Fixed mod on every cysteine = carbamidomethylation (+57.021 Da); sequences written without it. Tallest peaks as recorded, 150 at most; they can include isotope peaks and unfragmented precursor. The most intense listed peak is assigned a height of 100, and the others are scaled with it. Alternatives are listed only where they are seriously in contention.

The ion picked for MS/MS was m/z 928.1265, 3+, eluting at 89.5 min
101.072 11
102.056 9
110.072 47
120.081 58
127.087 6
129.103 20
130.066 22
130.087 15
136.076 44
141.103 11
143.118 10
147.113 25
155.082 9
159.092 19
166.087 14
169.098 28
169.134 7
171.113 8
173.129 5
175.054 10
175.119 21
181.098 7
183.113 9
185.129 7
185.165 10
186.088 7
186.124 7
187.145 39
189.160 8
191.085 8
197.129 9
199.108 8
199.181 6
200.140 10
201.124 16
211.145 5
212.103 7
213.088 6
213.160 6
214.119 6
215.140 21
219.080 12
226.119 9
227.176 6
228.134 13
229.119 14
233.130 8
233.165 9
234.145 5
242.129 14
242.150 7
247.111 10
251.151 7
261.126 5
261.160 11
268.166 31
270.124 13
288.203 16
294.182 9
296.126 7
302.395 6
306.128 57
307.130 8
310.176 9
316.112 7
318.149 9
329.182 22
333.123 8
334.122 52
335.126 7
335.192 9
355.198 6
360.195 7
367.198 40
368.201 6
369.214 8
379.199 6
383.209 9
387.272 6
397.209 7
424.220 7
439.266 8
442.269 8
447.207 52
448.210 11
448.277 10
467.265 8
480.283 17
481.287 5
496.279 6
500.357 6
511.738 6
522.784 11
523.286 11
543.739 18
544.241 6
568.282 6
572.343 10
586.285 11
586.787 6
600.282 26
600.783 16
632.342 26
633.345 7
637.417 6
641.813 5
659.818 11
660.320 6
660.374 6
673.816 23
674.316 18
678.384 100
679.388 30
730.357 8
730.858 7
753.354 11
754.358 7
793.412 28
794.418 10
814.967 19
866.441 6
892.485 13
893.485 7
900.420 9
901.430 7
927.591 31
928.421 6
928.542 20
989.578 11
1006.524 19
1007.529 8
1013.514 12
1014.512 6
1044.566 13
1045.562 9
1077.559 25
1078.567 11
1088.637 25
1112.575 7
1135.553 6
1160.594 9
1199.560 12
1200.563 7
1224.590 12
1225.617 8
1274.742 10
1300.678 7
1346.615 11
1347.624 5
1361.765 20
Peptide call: M(ox)WISSAEHAGLFLVM(ox)ANVDPTIGYK
Estimated confidence: 99%
Elemental formula: C126H192N30O37S2
Calculated mass: 2781.3506 Da
Bond coverage: 16 of 24
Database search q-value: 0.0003
Organism: Homo sapiens
Neutral mass: 2781.358 Da
Residues the ladder does not order: M1-W2, S4-G10, P20-T21
What each peak is: E immonium at 102.06, H immonium at 110.07, F immonium at 120.08, y1-18 at 129.10, y1-17 at 130.09, Y immonium at 136.08, GL-28 internal at 143.12, y1 at 147.11, W immonium at 159.09, GL internal at 171.11, IS-28 internal at 173.13, PT-18 internal at 181.10, IS-18 internal at 183.11, LV-28 internal at 185.17, AN internal at 186.09, NV-28 internal at 186.12, TI-28 internal at 187.15, M(ox)A-28 internal at 191.09, TI-18 internal at 197.13, PT internal at 199.11, IS internal at 201.12, DP internal at 213.09, LV internal at 213.16, NV internal at 214.12, TI internal at 215.14, M(ox)A internal at 219.08, LF-28 internal at 233.17, AGL internal at 242.15, VM(ox) internal at 247.11, LF internal at 261.16, b2-64 at 270.12, a2 at 306.13, a2 isotope at 307.13, y2 at 310.18, b2-18 at 316.11, VM(ox)A internal at 318.15, M(ox)AN internal at 333.12, b2 at 334.12, b2 isotope at 335.13, LVM(ox) internal at 360.20, y3 at 367.20, y3 isotope at 368.20, PTIG internal at 369.21, b3-64 at 383.21, y7(2+) at 397.21, b3 at 447.21, b3 isotope at 448.21, y4 at 480.28, y4 isotope at 481.29, b10(2+) at 543.74, b10(2+) isotope at 544.24, b11(2+) at 600.28, b11(2+) isotope at 600.78, y6-18 at 660.37, b12(2+) at 673.82, b12(2+) isotope at 674.32, y6 at 678.38, y6 isotope at 679.39, b13(2+) at 730.36, b13(2+) isotope at 730.86, y7 at 793.41, y7 isotope at 794.42, y8 at 892.49, y8 isotope at 893.49, y9 at 1006.52, y9 isotope at 1007.53, y10 at 1077.56, y10 isotope at 1078.57, b11-64 at 1135.55, y11-64 at 1160.59, b11 at 1199.56, b11 isotope at 1200.56, y11 at 1224.59, b12 at 1346.62, b12 isotope at 1347.62

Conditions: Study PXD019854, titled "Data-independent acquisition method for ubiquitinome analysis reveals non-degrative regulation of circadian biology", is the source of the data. The sample analysed here came from Homo sapiens. Peptides were produced with trypsin as the protease. Instrument: Q Exactive; fragmentation: HCD.